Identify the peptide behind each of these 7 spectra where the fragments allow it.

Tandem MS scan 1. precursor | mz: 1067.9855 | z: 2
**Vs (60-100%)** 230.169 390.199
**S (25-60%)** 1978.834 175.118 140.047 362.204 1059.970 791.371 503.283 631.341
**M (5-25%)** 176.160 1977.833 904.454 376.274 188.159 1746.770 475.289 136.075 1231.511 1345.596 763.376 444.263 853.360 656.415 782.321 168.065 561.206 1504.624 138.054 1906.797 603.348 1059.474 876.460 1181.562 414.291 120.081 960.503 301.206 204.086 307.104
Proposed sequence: [+229.1629]-C[+57.0215]LQC[+57.0215]LYNTAGFNC[+57.0215]ER
Est. probability: 0.99
Formula: C86[13C]4H140N25[15N]O28S3; Calculated monoisotopic mass: 2133.9597 Da; Precursor mass error: -1.5 ppm; Organism: Nematostella vectensis; Precursor neutral mass: 2133.956 Da; Order taken from the database: Y6-N7, G10-E14
Annotation:
ion	m/z
F immonium	120.081
Y immonium	136.075
y1	175.118
tag ion	230.169
a1	362.204
b1	390.199
a2	475.289
b2	503.283
y4-NH3	561.206
a3	603.348
b3	631.341
a4	763.376
y6	782.321
b4	791.371
y7	853.360
a5	876.460
b5	904.454
precursor-NH3 2+	1059.474
b7	1181.562
y10	1231.511
y12	1504.624

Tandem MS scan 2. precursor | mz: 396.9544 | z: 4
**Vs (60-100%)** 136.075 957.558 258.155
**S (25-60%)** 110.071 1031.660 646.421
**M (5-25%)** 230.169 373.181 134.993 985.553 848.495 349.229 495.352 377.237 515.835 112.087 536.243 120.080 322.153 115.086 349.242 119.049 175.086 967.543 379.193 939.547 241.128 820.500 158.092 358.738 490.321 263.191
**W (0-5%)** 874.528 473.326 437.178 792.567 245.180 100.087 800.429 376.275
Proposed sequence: [+229.1629]-FIRW[+15.9949]HYDM[+15.9949]R
Est. probability: 0.70
Precursor neutral mass: 1583.788 Da
Annotation:
ion	m/z
H immonium	110.071
R-NH3 immonium	112.087
F immonium	120.080
Y immonium	136.075
y1-NH3	158.092
tag ion	230.169
y2-CH4SO	258.155
y2	322.153
a1	349.242
y3-CH4SO	373.181
b1	377.237
y3	437.178
b2	490.321
y4-CH4SO	536.243
b3	646.421
a4	820.500
b4	848.495
a5	957.558
b5-H2O	967.543
b5	985.553

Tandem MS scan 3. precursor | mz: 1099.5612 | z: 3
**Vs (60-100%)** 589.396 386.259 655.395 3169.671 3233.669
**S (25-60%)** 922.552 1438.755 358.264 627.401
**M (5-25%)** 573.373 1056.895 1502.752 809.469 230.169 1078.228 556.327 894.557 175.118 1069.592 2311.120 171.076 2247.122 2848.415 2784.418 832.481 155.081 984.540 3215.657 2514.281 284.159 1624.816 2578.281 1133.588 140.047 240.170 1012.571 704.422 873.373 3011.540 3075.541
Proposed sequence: [+229.1629]-GVP[+15.9949]GVPGIP[+15.9949]GLAGM[+15.9949]QGEP[+15.9949]GAQGPM[+15.9949]GADGK[+229.1629]R
Est. probability: 0.25
Close rivals: [+229.1629]-GVP[+15.9949]GVPGIP[+15.9949]GLAGM[+15.9949]QGEP[+15.9949]GAQGP[+15.9949]MGADGK[+229.1629]R [0.10]
The peaks do not settle the modification site.
Precursor neutral mass: 3295.662 Da
Annotation (top candidate):
ion	m/z
int PG	155.081
int P[+15.9949]G	171.076
y1	175.118
tag ion	230.169
int GIP[+15.9949]	284.159
a2	358.264
b2	386.259
b4	556.327
y3	589.396
a5	627.401
b5	655.395
y4	704.422
b7	809.469
y6	832.481
a8	894.557
b8	922.552
y8-CH4SO	1012.571
y9-CH4SO	1069.592
precursor-CH4SO 3+	1078.228
y9	1133.588
y13-CH4SO	1438.755
y13	1502.752
y15-CH4SO	1624.816
y22-CH4SO	2311.120
y25-CH4SO	2578.281

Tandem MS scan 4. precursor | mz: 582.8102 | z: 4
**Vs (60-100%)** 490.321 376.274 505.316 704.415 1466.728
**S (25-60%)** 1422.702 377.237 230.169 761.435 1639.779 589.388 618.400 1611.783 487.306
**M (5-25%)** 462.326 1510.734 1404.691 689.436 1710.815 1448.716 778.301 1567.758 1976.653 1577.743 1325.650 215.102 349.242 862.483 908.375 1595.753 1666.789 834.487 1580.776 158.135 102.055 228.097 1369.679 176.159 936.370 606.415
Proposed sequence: [+229.1629]-FIVDGTPGNTIQEALEK[+229.1629] + a calcium ion in place of two protons (+37.947 Da) (site open)
Est. probability: 0.90
Organism: Nematostella vectensis; Precursor neutral mass: 2327.212 Da
Annotation:
ion	m/z
E immonium	102.055
int VD	215.102
tag ion	230.169
a1	349.242
y1	376.274
b1	377.237
a2	462.326
y2-H2O	487.306
b2	490.321
y2	505.316
b3	589.388
y3	618.400
y4	689.436
b4	704.415
b5	761.435
a6	834.487
b6	862.483
y10	1369.679
y11-H2O	1448.716
y11	1466.728
a13	1611.783
b13	1639.779
b14	1710.815

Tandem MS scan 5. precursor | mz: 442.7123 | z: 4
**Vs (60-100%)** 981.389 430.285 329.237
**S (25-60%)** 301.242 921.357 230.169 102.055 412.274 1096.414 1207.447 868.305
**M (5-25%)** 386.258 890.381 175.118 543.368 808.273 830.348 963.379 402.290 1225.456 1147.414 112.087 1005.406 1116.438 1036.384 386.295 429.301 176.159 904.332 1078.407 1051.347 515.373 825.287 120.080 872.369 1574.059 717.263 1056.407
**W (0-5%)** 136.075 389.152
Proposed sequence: unknown
Precursor neutral mass: 1766.820 Da

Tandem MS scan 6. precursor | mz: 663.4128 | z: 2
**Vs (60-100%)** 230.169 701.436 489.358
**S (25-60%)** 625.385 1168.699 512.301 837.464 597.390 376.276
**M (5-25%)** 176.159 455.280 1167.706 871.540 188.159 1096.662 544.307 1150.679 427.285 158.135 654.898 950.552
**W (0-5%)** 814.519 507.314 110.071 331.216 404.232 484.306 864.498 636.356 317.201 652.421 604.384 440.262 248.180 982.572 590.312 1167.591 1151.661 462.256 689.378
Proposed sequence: [+229.1629]-PQGIPDLK[+229.1629]
Est. probability: 0.99
Formula: C55[13C]8H106N12[15N]2O16; Calculated monoisotopic mass: 1324.8120 Da; Precursor mass error: -0.7 ppm; Organism: Nematostella vectensis; Precursor neutral mass: 1324.811 Da; Order taken from the database: P1-Q2
Annotation:
ion	m/z
tag ion	230.169
y1	376.276
a2	427.285
b2	455.280
a3	484.306
y2	489.358
b3	512.301
a4	597.390
y3	604.384
b4	625.385
precursor-NH3 2+	654.898
y4	701.436
y5	814.519
b6	837.464
y6	871.540
b7	950.552
y7-NH3	982.572

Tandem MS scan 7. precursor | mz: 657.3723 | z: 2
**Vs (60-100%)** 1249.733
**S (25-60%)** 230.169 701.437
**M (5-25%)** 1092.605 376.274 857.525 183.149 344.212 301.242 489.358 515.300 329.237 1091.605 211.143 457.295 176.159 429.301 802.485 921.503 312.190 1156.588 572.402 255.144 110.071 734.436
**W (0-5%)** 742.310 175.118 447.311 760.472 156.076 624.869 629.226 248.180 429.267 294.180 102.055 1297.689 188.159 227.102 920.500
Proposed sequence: [+229.1629]-VADFGM[+15.9949]AK[+229.1629] isolated at M+1
Est. probability: 0.55
Precursor neutral mass: 1312.730 Da (M+1 peak)
Annotation:
ion	m/z
tag ion	230.169
a1	301.242
b1	329.237
y1	376.274
y2-H2O	429.301
y2	447.311
b3	515.300
precursor-CH4SO 2+	624.869
y5-CH4SO	734.436
y7-CH4SO	920.500
y7-CH4SO isotope	921.503

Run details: The material is from Nematostella vectensis. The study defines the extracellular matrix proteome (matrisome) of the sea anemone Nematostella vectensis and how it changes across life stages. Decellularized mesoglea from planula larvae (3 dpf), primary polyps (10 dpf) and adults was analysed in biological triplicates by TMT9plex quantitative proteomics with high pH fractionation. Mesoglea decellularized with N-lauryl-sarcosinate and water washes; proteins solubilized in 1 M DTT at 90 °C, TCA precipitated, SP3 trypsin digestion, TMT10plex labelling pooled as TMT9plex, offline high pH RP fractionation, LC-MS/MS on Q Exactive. The peptides result from digestion with trypsin. Data were collected on Q Exactive.